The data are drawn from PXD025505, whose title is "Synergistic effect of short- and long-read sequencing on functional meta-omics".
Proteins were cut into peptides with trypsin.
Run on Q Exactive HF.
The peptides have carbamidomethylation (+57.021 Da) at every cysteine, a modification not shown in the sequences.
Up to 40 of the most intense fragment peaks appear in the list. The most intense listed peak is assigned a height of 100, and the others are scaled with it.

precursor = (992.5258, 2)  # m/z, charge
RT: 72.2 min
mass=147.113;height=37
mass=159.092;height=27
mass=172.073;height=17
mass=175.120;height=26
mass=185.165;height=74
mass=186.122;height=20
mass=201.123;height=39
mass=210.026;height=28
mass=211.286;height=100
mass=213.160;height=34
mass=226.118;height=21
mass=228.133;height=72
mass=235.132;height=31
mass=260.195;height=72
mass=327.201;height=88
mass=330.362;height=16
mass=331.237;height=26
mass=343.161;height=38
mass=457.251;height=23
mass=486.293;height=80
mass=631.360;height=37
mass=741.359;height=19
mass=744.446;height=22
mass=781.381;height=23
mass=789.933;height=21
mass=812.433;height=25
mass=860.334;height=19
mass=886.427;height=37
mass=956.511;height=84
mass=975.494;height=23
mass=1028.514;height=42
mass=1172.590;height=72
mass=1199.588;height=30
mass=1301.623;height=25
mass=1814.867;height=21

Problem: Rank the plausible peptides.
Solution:
#1 VINLDKESEPDIWNAIK | 0.99

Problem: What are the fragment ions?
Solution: 147.113 [y1+], 159.092 [immonium W], 185.165 [a2+], 213.160 [b2+], 228.133 [IN internal], 260.195 [y2+], 327.201 [b3+], 331.237 [y3+], 343.161 [NLD internal], 631.360 [y5+], 744.446 [y6+], 956.511 [y8+], 1028.514 [b9+], 1172.590 [y10+], 1301.623 [y11+]

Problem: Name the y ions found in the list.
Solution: y1, y2, y3, y5, y6, y8, y10 and y11.

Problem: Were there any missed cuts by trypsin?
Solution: The sequence shows 1: after K6.